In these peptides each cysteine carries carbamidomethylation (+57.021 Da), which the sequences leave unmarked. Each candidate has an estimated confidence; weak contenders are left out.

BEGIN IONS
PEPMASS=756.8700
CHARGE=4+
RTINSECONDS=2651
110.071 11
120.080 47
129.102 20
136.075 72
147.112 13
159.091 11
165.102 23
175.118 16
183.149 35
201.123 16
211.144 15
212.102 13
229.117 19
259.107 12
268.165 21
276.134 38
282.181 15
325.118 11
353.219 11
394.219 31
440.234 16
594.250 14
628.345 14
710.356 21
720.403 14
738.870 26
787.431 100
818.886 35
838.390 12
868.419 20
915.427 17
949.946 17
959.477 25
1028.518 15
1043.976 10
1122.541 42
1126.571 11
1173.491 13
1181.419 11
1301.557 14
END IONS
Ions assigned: 175.118 (y1), 440.234 (y4), 787.431 (y7), 394.219 (y7^2+), 959.477 (y9), 1122.541 (y10), 710.356 (y13^2+), 738.870 (y14^2+), 818.886 (y15^2+), 868.419 (y16^2+), 949.946 (y17^2+), 1043.976 (y19^2+), 276.134 (b2), 628.345 (b6), 1126.571 (b11), 259.107 (b2-NH3), 183.149 (internal-PI-CO), 201.123 (internal-TV), 211.144 (internal-PI), 212.102 (internal-PN), 282.181 (internal-PIA), 353.219 (internal-PIAA), 110.071 (immonium H), 120.080 (immonium F), 136.075 (immonium Y)
Shortlist:
- FQPIAAPNVGMYVCGPTVYGDPHLGHAR: very likely
Molecular formula: C136H202N38O37S2
Calculated mass: 3023.4535 Da
Precursor error: -0.8 ppm
Explained intensity: 75%
Cleavages seen: 13 of 27
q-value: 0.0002
From protein: Cysteine--tRNA ligase (cysS, A0A2D3LIE1)
Protein positions: 17-44
Measured neutral mass: 3023.451 Da
Order not shown by the fragments: F1-Q2, P3-A6, P7-V9, G10-M11, P16-V18, G20-D21, P22-L24, G25-A27

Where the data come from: The sample is from Prevotella intermedia ATCC 25611 = DSM 20706. Experimental condition: strain: ATCC 25611. For digestion, trypsin was used. The spectra were recorded on Orbitrap Fusion Lumos.